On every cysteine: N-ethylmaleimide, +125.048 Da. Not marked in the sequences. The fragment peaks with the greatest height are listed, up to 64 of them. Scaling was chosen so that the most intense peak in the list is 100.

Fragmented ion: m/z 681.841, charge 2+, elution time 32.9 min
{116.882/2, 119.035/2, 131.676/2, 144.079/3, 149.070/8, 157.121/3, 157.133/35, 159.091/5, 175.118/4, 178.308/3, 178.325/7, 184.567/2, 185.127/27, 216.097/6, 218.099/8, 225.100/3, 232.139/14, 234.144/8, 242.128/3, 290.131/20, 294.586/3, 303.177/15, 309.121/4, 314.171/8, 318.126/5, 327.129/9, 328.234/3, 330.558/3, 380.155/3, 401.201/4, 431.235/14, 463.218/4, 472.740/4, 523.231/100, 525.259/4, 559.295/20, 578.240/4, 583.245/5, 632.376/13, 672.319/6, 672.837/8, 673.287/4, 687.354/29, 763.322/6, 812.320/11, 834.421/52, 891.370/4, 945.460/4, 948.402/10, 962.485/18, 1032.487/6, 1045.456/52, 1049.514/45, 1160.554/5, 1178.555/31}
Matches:
  ALESQFQQQAGR (99%)
Modified residues: none
Elemental formula: C57H91N19O20
Bond coverage: 10 of 11
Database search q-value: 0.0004
Fragment ions: 834.421 y7; 1049.514 y9; 157.133 a2; 1178.555 y10; 687.354 y6; 185.127 b2; 559.295 y5; 962.485 y8; 303.177 y3; 431.235 y4; 232.139 y2; 314.171 b3; 672.837 precursor-H2O++; 216.097 int SQ; 1032.487 y9-NH3; 1160.554 y10-H2O; 175.118 y1; 401.201 b4; 945.460 y8-NH3; 525.259 y9++
Likely co-fragmented peptide: WMPGGANADGGDSK, 2+, precursor 681.79. Ions: 234.144 y2; 318.126 b2; 463.218 y5; 578.240 y6; 763.322 y8; 948.402 y11; 1045.456 y12

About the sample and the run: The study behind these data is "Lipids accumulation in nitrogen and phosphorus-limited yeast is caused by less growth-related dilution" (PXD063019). The study's record names Yarrowia lipolytica and Rhodotorula toruloides. Experimental condition: strain: IFO0880; material: cells; method: label-free data-dependent acquisition, Orbitrap Fusion Lumos. Enzymatic digestion was performed using trypsin. The experiment used HCD for fragmentation.